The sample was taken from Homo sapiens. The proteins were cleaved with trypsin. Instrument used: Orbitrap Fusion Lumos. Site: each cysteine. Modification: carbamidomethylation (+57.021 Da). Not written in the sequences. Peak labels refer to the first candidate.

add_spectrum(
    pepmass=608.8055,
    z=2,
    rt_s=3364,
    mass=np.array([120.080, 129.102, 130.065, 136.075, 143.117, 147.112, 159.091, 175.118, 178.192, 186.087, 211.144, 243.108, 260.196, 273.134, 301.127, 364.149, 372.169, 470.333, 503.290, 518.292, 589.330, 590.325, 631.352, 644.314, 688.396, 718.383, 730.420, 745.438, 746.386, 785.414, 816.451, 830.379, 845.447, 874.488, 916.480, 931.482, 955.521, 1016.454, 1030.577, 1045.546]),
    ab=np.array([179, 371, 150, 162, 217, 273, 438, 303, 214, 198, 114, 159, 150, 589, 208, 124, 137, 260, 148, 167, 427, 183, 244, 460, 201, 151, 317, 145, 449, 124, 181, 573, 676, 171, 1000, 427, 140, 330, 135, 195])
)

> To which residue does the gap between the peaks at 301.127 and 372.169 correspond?
The residue matching the gap of 71.042 is alanine (A), residue mass 71.037.

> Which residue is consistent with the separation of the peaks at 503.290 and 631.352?
The gap is 128.062, which matches glutamine (Q), residue mass 128.059.

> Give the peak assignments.
y(1): 175.118
y(4): 503.290
y(5): 631.352
y(6): 730.420
y(7): 845.447
y(8): 916.480
b(2): 301.127
b(3): 372.169
a(2): 273.134
imm W: 159.091

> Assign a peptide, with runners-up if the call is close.
NWADVQSQLR
Probability correct: 0.99

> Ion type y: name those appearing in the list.
y1, y4, y5, y6, y7 and y8.

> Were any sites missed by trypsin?
No site was missed.

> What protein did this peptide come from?
Protein transport protein Sec23B (SEC23B, Q15437), residues 504 to 513.

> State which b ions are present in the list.
b2 and b3.